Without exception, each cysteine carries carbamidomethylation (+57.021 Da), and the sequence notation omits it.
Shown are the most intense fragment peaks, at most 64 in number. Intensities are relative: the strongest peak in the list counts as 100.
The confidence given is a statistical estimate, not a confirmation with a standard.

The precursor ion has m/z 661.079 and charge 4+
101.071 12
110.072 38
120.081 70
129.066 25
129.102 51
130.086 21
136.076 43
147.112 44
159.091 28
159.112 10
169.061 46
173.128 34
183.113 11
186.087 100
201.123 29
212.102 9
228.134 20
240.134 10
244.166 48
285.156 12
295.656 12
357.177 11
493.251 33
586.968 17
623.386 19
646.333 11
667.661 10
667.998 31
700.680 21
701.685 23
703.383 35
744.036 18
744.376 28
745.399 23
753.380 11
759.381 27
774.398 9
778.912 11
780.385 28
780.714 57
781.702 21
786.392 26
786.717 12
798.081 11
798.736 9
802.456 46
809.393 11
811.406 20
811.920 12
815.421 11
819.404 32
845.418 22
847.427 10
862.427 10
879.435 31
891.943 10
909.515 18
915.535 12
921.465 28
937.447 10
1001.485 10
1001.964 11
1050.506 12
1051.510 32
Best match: GQVQEVGWHDVAGWLGRGGSM[Oxidation]LGTK
ID confidence: probable, 90%
Modified residues: oxidation on M21
Calculated monoisotopic mass: 2640.2867 Da
Intensity explained: 36%
Bond coverage: 6 of 24
Protein's organism: Homo sapiens
Neutral mass: 2640.287 Da
Residues the ladder does not order: G1-Q2, Q4-E5, G7-W8, H9-T24
Assignments: 186.087: b2, 129.102: y1-H2O, 169.061: b2-NH3, 147.112: y1, 110.072: imm. H, 819.404: y23 3+, 879.435: y17 2+, 201.123: y4-NH3 2+, 159.091: imm. W, 786.392: y22 3+, 130.086: y1-NH3, 700.680: y20 3+, 228.134: VAG internal, 1050.506: y20 2+, 285.156: b3, 101.071: imm. Q, 357.177: VQE internal, 667.661: y19 3+

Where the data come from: The origin of the sample is Homo sapiens. Digest: trypsin. How were the ions fragmented? By HCD.